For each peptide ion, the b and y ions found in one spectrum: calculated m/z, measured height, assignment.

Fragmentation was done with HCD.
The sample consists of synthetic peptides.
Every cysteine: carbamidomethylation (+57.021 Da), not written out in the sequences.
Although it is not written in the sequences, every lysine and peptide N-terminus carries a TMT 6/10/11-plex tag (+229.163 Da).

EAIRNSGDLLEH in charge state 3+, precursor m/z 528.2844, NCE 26
156.077 68 y1
285.119 10 y2
350.221 3 b4 2+
398.203 1 y3
511.287 4 y4
536.783 31 b8 2+
543.334 1 b3
593.325 16 b9 2+
649.867 28 b10 2+
714.388 100 b11 2+

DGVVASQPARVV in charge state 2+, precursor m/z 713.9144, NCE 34
217.155 6 y2
345.197 100 b1
373.256 6 y3
402.219 35 b2
501.287 76 b3
541.346 29 y5
600.355 65 b4
605.841 65 b10 2+
655.375 12 b11 2+
669.404 6 y6
671.393 41 b5
756.436 18 y7
758.425 29 b6
827.473 29 y8
886.483 47 b7
926.542 24 y9
1025.610 6 y10
1082.632 71 y11

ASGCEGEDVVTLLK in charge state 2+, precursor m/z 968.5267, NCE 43
301.207 44 b1
376.276 63 y1
388.239 19 b2
445.261 14 b3
489.360 33 y2
602.444 18 y3
605.291 24 b4
703.492 21 y4
734.334 26 b5
791.356 14 b6
802.560 10 y5
901.628 8 y6
920.398 16 b7
1035.425 100 b8
1134.494 27 b9
1202.719 4 y9
1233.562 12 b10
1334.610 6 b11
1447.694 4 b12

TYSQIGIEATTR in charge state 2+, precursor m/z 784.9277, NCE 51
175.119 96 y1
276.167 21 y2
331.218 83 b1
377.214 5 y3
448.251 30 y4
494.281 56 b2
577.294 6 y5
581.313 61 b3
690.378 3 y6
709.372 100 b4
747.400 7 y7
822.456 17 b5
860.484 3 y8
879.477 34 b6

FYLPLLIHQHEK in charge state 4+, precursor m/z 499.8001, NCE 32
303.170 1 y5 3+
321.692 5 y3 2+
340.864 2 y6 3+
376.276 14 y1
377.239 20 b1
378.559 2 y7 3+
385.722 5 y4 2+
448.605 29 y9 3+
454.251 46 y5 2+
505.318 19 y2
510.793 30 y6 2+
540.302 100 b2
567.335 65 y7 2+
623.877 43 y8 2+
642.377 30 y3
653.386 83 b3
672.404 76 y9 2+
770.436 14 y4
863.523 12 b5
907.495 10 y5
976.607 3 b6
1020.579 1 y6

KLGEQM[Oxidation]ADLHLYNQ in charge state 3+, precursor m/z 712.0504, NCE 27
147.076 21 y1
261.119 37 y2
350.760 3 b2 2+
379.270 1 b3 2+
424.183 25 y3
443.792 8 b4 2+
507.821 7 b5 2+
537.267 12 y4
581.339 5 b6 2+
587.428 1 b1
616.857 3 b7 2+
674.371 100 b8 2+
730.913 64 b9 2+
787.410 18 y6
799.442 62 b10 2+
855.984 37 b11 2+
937.516 16 b12 2+
994.537 4 b13 2+

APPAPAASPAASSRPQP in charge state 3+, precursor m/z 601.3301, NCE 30
116.071 7 y1
301.207 8 b1
341.182 4 y3
398.260 5 b2
455.741 70 y9 2+
499.257 8 y10 2+
566.350 100 b4
584.315 9 y5
618.820 6 y13 2+
671.347 23 y6
731.404 4 b14 2+
734.440 18 b6
742.384 33 y7
805.477 17 b7
813.421 21 y8
843.960 6 b16 2+
892.509 35 b8
910.474 93 y9
997.506 16 y10
1068.543 4 y11
1139.580 3 y12

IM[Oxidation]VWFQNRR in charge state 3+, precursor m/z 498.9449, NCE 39
166.114 5 y2 2+
175.119 100 y1
223.135 5 y3 2+
287.164 10 y4 2+
331.220 13 y2
343.254 70 b1
360.699 16 y5 2+
453.738 16 y6 2+
490.290 45 b2
503.272 23 y7 2+
573.322 11 y4
576.790 1 y8 2+
589.358 30 b3
720.390 13 y5
775.437 6 b4
906.469 4 y6

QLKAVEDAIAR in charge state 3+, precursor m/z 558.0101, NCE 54
175.119 100 y1
246.156 17 y2
358.229 71 b1
359.240 12 y3
414.789 25 b3 2+
430.277 76 y4
450.308 25 b4 2+
471.313 22 b2
499.842 12 b5 2+
545.304 12 y5
564.363 8 b6 2+
621.877 29 b7 2+
674.347 4 y6
773.415 7 y7
844.452 7 y8

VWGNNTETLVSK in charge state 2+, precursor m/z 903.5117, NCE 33
329.239 100 b1
376.276 39 y1
463.308 67 y2
515.318 35 b2
562.376 39 y3
572.339 17 b3
675.460 21 y4
686.382 15 b4
739.396 8 y11 2+
776.508 34 y5
800.425 20 b5
901.473 15 b6
905.551 17 y6
1006.598 17 y7
1030.516 20 b7
1120.641 8 y8
1131.563 18 b8
1234.684 8 y9
1244.647 24 b9
1291.706 26 y10
1343.716 23 b10
1430.748 8 b11
1477.785 39 y11

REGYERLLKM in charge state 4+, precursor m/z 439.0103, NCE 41
150.058 25 y1
193.639 28 b1 2+
254.162 3 y2 2+
258.161 14 b2 2+
286.671 8 b3 2+
340.852 35 b6 3+
368.203 20 b4 2+
378.547 9 b7 3+
416.242 9 b8 3+
432.724 57 b5 2+
445.296 18 y5 2+
507.316 100 y2
509.818 29 y6 2+
510.775 8 b6 2+
515.314 6 b2
567.317 5 b7 2+
591.349 14 y7 2+
619.860 28 y8 2+
620.400 32 y3
623.859 28 b8 2+
684.381 11 y9 2+
864.441 8 b5

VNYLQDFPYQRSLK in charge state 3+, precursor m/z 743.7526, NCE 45
329.239 58 b1
366.750 4 y4 2+
376.276 80 y1
443.282 100 b2
489.360 25 y2
560.837 10 y7 2+
576.392 44 y3
606.345 92 b3
634.372 38 y8 2+
719.429 47 b4
732.493 4 y4
847.488 21 b5
962.514 76 b6
1023.615 4 y6
1109.583 20 b7
1120.668 20 y7
1267.736 17 y8
1382.763 5 y9
1497.758 3 b10
1510.822 4 y10

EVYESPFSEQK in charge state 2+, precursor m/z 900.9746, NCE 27
359.213 76 b1
376.276 49 y1
458.281 73 b2
482.769 6 y6 2+
504.334 50 y2
526.285 6 y7 2+
621.345 48 b3
633.377 14 y3
720.409 23 y4
750.387 100 b4
837.419 87 b5
964.530 96 y6
1051.562 67 y7
1081.540 14 b7
1168.572 11 b8
1180.605 38 y8
1297.615 18 b9
1343.668 43 y9
1425.674 10 b10
1442.736 23 y10